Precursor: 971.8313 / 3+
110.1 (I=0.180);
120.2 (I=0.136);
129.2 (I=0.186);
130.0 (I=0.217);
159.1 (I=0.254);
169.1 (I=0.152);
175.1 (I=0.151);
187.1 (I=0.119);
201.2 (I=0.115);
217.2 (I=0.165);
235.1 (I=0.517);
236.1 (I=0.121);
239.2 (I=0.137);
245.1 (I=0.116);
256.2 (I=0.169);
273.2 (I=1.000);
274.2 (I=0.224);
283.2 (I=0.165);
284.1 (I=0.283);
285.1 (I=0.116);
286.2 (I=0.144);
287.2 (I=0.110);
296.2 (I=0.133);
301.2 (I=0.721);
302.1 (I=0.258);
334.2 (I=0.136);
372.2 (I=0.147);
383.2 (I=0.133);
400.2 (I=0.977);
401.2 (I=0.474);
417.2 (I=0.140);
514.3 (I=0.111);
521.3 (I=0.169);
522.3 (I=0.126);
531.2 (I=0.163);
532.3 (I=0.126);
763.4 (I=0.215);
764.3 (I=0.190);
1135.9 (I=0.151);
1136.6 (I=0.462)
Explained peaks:
imm H 110.1
imm F 120.2
y1-H2O 129.2
y1-NH3 130.0
imm W 159.1
a2 273.2
b2-H2O 283.2
b2-NH3 284.1
y2-NH3 286.2
b2 301.2
a3 372.2
b3-NH3 383.2
b3 400.2
b4-NH3 514.3
y4 521.3
b4 531.2
y6 763.4
y19++ 1135.9
Likeliest peptide: NWVMIPHVTHFDKTDITDLEAFRK [0.90]
PTMs: none; Chemical formula: C133H201N35O37S; Precursor mass error: +2.7 ppm; Matched intensity: 56%; Bonds covered: 6 of 23; Observed mass: 2912.472 Da

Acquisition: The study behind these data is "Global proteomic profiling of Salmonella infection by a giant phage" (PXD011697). The analysed material came from Salmonella phage SPN3US. Recorded for this sample: material: cells; medium: M9CA medium with glucose. Proteolysis: trypsin. MS instrument: Orbitrap Fusion Lumos. Fragments were measured at unit resolution, so match them within 0.5 m/z.